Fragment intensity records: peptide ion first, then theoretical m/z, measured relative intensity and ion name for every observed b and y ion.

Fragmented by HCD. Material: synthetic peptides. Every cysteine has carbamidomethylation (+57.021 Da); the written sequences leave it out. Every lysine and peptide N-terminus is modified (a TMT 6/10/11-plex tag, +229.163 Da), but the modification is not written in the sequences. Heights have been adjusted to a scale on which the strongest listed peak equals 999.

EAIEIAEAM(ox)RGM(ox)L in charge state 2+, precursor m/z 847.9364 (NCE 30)
mz[672.377]=999 (b4)
mz[359.213]=969 (b1)
mz[430.250]=749 (b2)
mz[543.334]=699 (b3)
mz[785.461]=689 (b5)
mz[985.540]=629 (b7)
mz[856.498]=440 (b6)
mz[680.361]=350 (b10^2)
mz[782.389]=350 (b12^2)
mz[1056.578]=240 (b8)
mz[710.332]=220 (y6)
mz[910.412]=170 (y8)
mz[1336.660]=140 (y12)
mz[1152.539]=120 (y10)
mz[1023.496]=110 (y9)
mz[708.871]=100 (b11^2)
mz[1265.623]=90 (y11)
mz[336.159]=80 (y3)
mz[492.260]=80 (y4)
mz[1203.613]=60 (b9)
mz[639.295]=50 (y5)

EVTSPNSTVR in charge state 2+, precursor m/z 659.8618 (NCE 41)
mz[646.361]=999 (b4)
mz[175.119]=829 (y1)
mz[359.213]=789 (b1)
mz[960.511]=529 (y9)
mz[559.329]=390 (b3)
mz[861.442]=370 (y8)
mz[458.281]=340 (b2)
mz[673.363]=270 (y6)
mz[760.395]=260 (y7)
mz[857.457]=250 (b6)
mz[944.489]=120 (b7)
mz[1045.536]=110 (b8)
mz[274.187]=100 (y2)
mz[462.267]=100 (y4)
mz[375.235]=70 (y3)

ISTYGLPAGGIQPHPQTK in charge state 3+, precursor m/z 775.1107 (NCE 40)
mz[702.435]=999 (y4)
mz[751.419]=639 (b5)
mz[864.503]=569 (b6)
mz[376.276]=310 (y1)
mz[477.323]=280 (y2)
mz[343.254]=170 (b1)
mz[531.334]=170 (b3)
mz[1146.636]=160 (b10)
mz[605.382]=150 (y3)
mz[694.397]=150 (b4)
mz[936.546]=100 (y6)
mz[430.286]=90 (b2)
mz[351.721]=60 (y4^2)
mz[839.494]=50 (y5)
mz[1032.593]=40 (b8)
mz[1089.614]=40 (b9)
mz[1259.720]=40 (b11)
mz[420.250]=30 (y5^2)
mz[730.415]=30 (y12^2)
mz[589.348]=20 (y8^2)
mz[961.556]=20 (b7)
mz[1387.778]=20 (b12)
mz[468.777]=10 (y6^2)

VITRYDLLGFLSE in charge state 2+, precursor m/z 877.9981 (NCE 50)
mz[329.239]=999 (b1)
mz[489.285]=929 (b6^2)
mz[442.323]=659 (b2)
mz[148.060]=340 (y1)
mz[235.092]=330 (y2)
mz[543.370]=240 (b3)
mz[977.562]=170 (b6)
mz[545.827]=50 (b7^2)
mz[602.369]=40 (b8^2)
mz[630.879]=40 (b9^2)
mz[699.471]=40 (b4)
mz[1260.751]=30 (b9)
mz[862.535]=20 (b5)
mz[1090.646]=20 (b7)
mz[704.414]=10 (b10^2)

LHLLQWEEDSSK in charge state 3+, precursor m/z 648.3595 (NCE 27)
mz[417.774]=999 (b5^2)
mz[575.335]=619 (b7^2)
mz[794.409]=539 (y5)
mz[550.340]=529 (y3)
mz[665.367]=529 (y4)
mz[706.481]=410 (b4)
mz[463.308]=400 (y2)
mz[510.813]=350 (b6^2)
mz[834.540]=350 (b5)
mz[593.397]=290 (b3)
mz[376.276]=270 (y1)
mz[639.856]=270 (b8^2)
mz[923.452]=270 (y6)
mz[480.313]=240 (b2)
mz[697.369]=210 (b9^2)
mz[297.202]=160 (b3^2)
mz[353.744]=160 (b4^2)
mz[1109.531]=130 (y7)
mz[555.269]=90 (y7^2)
mz[343.254]=50 (b1)
mz[619.299]=50 (y8^2)
mz[732.383]=50 (y10^2)
mz[740.885]=50 (b10^2)
mz[1020.619]=40 (b6)
mz[240.660]=20 (b2^2)
mz[275.674]=20 (y3^2)
mz[1149.662]=20 (b7)
mz[1237.590]=20 (y8)
mz[397.708]=10 (y5^2)
mz[462.230]=10 (y6^2)

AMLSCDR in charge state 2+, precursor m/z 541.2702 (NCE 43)
mz[175.119]=999 (y1)
mz[432.248]=679 (b2)
mz[301.207]=440 (b1)
mz[545.332]=410 (b3)
mz[632.364]=310 (b4)
mz[537.209]=120 (y4)
mz[781.333]=120 (y6)
mz[650.293]=90 (y5)
mz[450.177]=40 (y3)

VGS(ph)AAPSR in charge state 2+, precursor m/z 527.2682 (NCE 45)
mz[175.119]=999 (y1)
mz[359.204]=440 (y3)
mz[329.239]=270 (b1)
mz[386.260]=190 (b2)
mz[501.278]=170 (y5)
mz[430.241]=130 (y4)
mz[262.151]=70 (y2)
mz[695.333]=50 (b5)

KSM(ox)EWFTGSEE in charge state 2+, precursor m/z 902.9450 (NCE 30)
mz[829.418]=999 (b10^2)
mz[692.870]=869 (b7^2)
mz[642.347]=759 (b6^2)
mz[764.897]=629 (b9^2)
mz[721.381]=519 (b8^2)
mz[568.812]=350 (b5^2)
mz[522.204]=320 (y5)
mz[1283.686]=270 (b6)
mz[1136.617]=180 (b5)
mz[587.428]=170 (b1)
mz[669.273]=170 (y6)
mz[950.538]=170 (b4)
mz[277.103]=90 (y2)
mz[855.352]=80 (y7)
mz[421.157]=70 (y4)
mz[364.135]=60 (y3)
mz[1384.734]=60 (b7)
mz[148.060]=50 (y1)
mz[674.460]=40 (b2)
mz[821.496]=40 (b3)
mz[1441.755]=40 (b8)

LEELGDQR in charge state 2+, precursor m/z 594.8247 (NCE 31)
mz[303.178]=999 (y2)
mz[886.472]=779 (b6)
mz[601.339]=110 (b3)
mz[175.119]=60 (y1)
mz[343.254]=50 (b1)
mz[472.297]=50 (b2)
mz[588.310]=50 (y5)
mz[714.424]=50 (b4)
mz[846.395]=40 (y7)
mz[1014.531]=40 (b7)
mz[771.445]=30 (b5)
mz[717.353]=20 (y6)
mz[475.226]=10 (y4)

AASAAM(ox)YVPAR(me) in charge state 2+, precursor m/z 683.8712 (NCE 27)
mz[1010.518]=999 (b8)
mz[189.135]=759 (y1)
mz[357.224]=699 (y3)
mz[372.244]=599 (b2)
mz[301.207]=579 (b1)
mz[1066.535]=350 (y10)
mz[530.314]=340 (b4)
mz[1178.608]=330 (b10)
mz[748.386]=300 (b6)
mz[995.498]=290 (y9)
mz[459.276]=280 (b3)
mz[601.351]=260 (b5)
mz[911.449]=230 (b7)
mz[619.356]=170 (y5)
mz[837.429]=170 (y7)
mz[908.466]=150 (y8)
mz[456.293]=140 (y4)
mz[766.392]=120 (y6)